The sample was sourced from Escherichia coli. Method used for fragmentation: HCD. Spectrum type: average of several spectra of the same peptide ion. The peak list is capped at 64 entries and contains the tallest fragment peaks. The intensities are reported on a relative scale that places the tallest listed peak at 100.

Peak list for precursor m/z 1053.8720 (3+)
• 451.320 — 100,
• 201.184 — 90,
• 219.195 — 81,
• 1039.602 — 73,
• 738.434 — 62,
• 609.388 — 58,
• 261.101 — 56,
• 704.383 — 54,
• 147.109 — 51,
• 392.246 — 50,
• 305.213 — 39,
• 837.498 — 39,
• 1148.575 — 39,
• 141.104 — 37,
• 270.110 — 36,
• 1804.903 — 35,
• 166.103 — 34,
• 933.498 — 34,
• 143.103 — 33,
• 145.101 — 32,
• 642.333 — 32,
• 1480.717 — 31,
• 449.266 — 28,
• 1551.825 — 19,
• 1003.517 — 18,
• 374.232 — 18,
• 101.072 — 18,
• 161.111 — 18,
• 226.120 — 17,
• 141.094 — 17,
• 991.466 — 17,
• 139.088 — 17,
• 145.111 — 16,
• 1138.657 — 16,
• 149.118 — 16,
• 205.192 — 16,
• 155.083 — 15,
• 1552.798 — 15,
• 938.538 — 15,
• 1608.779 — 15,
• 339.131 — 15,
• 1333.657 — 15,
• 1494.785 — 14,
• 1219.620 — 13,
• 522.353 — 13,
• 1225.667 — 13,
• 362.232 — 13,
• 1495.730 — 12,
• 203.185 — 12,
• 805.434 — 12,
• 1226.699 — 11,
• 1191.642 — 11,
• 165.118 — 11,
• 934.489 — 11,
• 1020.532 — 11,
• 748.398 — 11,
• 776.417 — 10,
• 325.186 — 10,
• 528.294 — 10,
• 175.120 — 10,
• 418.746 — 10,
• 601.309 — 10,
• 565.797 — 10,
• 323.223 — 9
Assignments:
m/z 451.320: y1
m/z 522.353: y2
m/z 609.388: y3
m/z 738.434: y4
m/z 837.498: y5
m/z 938.538: y6
m/z 1039.602: y7
m/z 1138.657: y8
m/z 1225.667: y9
m/z 1494.785: y12
m/z 1551.825: y13
m/z 776.417: y13++
m/z 392.246: b1
m/z 449.266: b2
m/z 704.383: b5
m/z 805.434: b6
m/z 933.498: b7
m/z 1020.532: b8
m/z 1148.575: b9
m/z 1219.620: b10
m/z 1333.657: b12
m/z 1480.717: b13
m/z 1608.779: b14
m/z 528.294: b3-H2O
m/z 1003.517: b8-NH3
m/z 1191.642: a10
m/z 155.083: int(GP)
m/z 270.110: int(GPN[Deamidated])
m/z 101.072: imm Q
m/z 305.213: cleaved tag
m/z 934.489: b7 iso1
Best hit: [iTRAQ8plex]-SGPSATQSQAGGFQGPN[Deamidated]GSVTTVESAK[iTRAQ8plex], probability 99%
Modifications: an iTRAQ 8-plex tag on the N-terminus, deamidation on N17 and an iTRAQ 8-plex tag on K27 | Molecular formula: C119[13C]14H215N37[15N]2O49 | Calculated monoisotopic mass: 3158.5941 Da | Backbone bonds with an ion: 21 of 26 | From protein: Protein YgiW (ygiW, P0ADU5) | Species: Escherichia coli